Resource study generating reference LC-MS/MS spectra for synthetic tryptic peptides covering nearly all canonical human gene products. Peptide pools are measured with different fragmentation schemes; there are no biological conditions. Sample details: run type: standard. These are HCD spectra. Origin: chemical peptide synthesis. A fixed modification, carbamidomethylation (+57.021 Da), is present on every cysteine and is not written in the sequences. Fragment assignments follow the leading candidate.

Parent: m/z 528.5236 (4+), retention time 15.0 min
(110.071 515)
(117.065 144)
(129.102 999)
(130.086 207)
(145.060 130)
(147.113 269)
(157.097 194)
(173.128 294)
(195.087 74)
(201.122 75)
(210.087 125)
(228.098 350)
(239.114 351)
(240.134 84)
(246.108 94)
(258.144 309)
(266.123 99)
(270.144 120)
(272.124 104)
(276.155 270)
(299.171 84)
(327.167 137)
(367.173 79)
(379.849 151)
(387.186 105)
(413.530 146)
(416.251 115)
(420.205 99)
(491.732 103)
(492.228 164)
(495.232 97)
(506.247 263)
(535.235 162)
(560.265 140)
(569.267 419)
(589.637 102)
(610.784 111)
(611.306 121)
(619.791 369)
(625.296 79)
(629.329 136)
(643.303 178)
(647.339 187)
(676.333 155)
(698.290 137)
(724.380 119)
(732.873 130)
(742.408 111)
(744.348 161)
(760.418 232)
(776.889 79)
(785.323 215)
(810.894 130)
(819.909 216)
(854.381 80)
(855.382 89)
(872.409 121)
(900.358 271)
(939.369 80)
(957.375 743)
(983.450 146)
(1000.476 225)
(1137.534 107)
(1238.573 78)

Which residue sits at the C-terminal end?
Lysine [K].

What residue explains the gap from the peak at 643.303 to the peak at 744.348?
The gap is 101.045, which matches threonine (T), residue mass 101.048.

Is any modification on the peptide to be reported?
The answer is no.

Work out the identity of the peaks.
147.11 → y1
276.16 → y2
506.25 → y4
643.30 → y5
744.35 → y6
872.41 → y7
1000.48 → y8
1137.53 → y9
569.27 → y9++
379.85 → y9+++
1238.57 → y10
619.79 → y10++
413.53 → y10+++
676.33 → y11++
732.87 → y12++
819.91 → y14++
589.64 → y15+++
145.06 → b2
246.11 → b3
647.34 → b7
760.42 → b8
129.10 → y1-H2O
130.09 → y1-NH3
258.14 → y2-H2O
387.19 → y3-H2O
625.30 → y5-H2O
855.38 → y7-NH3
983.45 → y8-NH3
491.73 → y8-H2O++
492.23 → y8-NH3++
560.27 → y9-H2O++
610.78 → y10-H2O++
810.89 → y14-H2O++
228.10 → b3-H2O
327.17 → b4-H2O
629.33 → b7-H2O
742.41 → b8-H2O
117.07 → a2
173.13 → int(TV-CO)
201.12 → int(TV)
239.11 → int(TH)
266.12 → int(HQ)
367.17 → int(THQ)
416.25 → int(STVK)
495.23 → int(THQQ)
110.07 → H immonium

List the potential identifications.
GSTVKSSLITHQQTHTEEK
Match confidence: secure, 99%

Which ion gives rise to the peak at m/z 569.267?
The ion at m/z 569.267 is y9++, corresponding to the last 9 residues (HQQTHTEEK), charge 2+.